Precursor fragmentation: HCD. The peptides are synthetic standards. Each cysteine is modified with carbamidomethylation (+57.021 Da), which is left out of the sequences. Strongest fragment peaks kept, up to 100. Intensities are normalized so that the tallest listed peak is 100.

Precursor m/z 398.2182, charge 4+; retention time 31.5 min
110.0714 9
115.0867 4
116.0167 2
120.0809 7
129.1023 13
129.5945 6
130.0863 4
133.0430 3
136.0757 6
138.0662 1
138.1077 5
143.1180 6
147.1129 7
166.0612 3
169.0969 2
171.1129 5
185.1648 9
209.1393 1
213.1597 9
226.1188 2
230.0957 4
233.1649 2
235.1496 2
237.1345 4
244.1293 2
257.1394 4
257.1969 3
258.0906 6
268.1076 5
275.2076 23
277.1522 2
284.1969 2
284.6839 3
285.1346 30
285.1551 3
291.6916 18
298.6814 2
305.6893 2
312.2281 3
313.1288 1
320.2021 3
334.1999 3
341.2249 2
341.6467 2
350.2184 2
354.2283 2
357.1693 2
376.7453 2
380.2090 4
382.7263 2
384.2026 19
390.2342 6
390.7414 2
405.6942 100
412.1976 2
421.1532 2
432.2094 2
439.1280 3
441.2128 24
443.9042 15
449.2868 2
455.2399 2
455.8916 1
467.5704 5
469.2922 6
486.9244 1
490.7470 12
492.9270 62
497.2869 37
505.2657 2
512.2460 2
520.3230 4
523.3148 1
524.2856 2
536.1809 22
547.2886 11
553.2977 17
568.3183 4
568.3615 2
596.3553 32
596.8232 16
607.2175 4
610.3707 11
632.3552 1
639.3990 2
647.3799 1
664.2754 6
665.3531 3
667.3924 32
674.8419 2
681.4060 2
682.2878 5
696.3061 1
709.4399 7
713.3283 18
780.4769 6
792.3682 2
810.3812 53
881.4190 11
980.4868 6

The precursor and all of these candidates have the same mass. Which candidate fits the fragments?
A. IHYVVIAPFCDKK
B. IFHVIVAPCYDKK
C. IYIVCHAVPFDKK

The answer is B, IFHVIVAPCYDKK. Matches (b and y ions) = 5 for A, 25 for B and 6 for C.

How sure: 99%
Ion assignments: 147.1129 y1 | 275.2076 y2 | 138.1077 y2^2+ | 390.2342 y3 | 553.2977 y4 | 277.1522 y4^2+ | 713.3283 y5 | 357.1693 y5^2+ | 810.3812 y6 | 405.6942 y6^2+ | 881.4190 y7 | 441.2128 y7^2+ | 980.4868 y8 | 490.7470 y8^2+ | 547.2886 y9^2+ | 596.8232 y10^2+ | 665.3531 y11^2+ | 443.9042 y11^3+ | 492.9270 y12^3+ | 497.2869 b4 | 610.3707 b5 | 305.6893 b5^2+ | 709.4399 b6 | 780.4769 b7 | 390.7414 b7^2+ | 129.1023 y1-18 | 130.0863 y1-17 | 257.1969 y2-18 | 129.5945 y2-17^2+ | 696.3061 y5-17 | 792.3682 y6-18 | 432.2094 y7-18^2+ | 380.2090 b3-18 | 233.1649 a2 | 469.2922 a4 | 143.1180 internal VA-28 | 169.0969 internal AP | 171.1129 internal VA | 185.1648 internal VI-28 | 209.1393 internal HV-28 | 213.1597 internal VI | 230.0957 internal PC-28 | 237.1345 internal HV | 244.1293 internal DK | 257.1394 internal FH-28 | 258.0906 internal PC | 284.1969 internal IVA | 285.1346 internal FH | 312.2281 internal VIV | 350.2184 internal HVI | 384.2026 internal FHV | 421.1532 internal PCY | 439.1280 internal CYD | 449.2868 internal HVIV | 536.1809 internal PCYD | 664.2754 internal PCYDK | 110.0714 Imm-H | 120.0809 Imm-F | 133.0430 Imm-C(cam) | 136.0757 Imm-Y